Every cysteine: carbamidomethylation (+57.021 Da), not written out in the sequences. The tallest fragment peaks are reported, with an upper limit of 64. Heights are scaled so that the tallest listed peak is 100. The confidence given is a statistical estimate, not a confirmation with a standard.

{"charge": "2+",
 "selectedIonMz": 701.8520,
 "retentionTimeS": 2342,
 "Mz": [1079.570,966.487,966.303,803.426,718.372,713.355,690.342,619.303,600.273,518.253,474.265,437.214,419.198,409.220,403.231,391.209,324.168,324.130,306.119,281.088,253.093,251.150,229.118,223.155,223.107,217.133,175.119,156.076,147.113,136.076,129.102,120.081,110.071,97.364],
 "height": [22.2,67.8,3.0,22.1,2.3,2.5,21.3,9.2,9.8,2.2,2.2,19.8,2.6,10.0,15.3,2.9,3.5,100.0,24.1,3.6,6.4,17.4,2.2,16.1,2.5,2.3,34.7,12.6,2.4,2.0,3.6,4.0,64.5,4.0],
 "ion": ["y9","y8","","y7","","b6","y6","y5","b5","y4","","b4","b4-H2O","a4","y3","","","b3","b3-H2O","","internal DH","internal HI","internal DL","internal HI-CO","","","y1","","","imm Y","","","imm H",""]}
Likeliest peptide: ADHIYLATDLDR
Probability: 99%
Modified residues: none
Calculated mass: 1401.6888 Da
Error: +0.4 ppm
Share of listed intensity explained: 91%
Backbone bonds with an ion: 8 of 11
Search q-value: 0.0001
Organism: Escherichia coli

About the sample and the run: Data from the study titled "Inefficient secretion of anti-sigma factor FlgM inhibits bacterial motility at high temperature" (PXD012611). Species: Escherichia coli. Recorded for this sample: run type: fraction series; material: cells; pool: peptides of all growth temperatures (37°C and 42°C); extract: high pH reversed-phase peptide fraction. The digest was prepared with trypsin. Mass spectrometer: Q Exactive.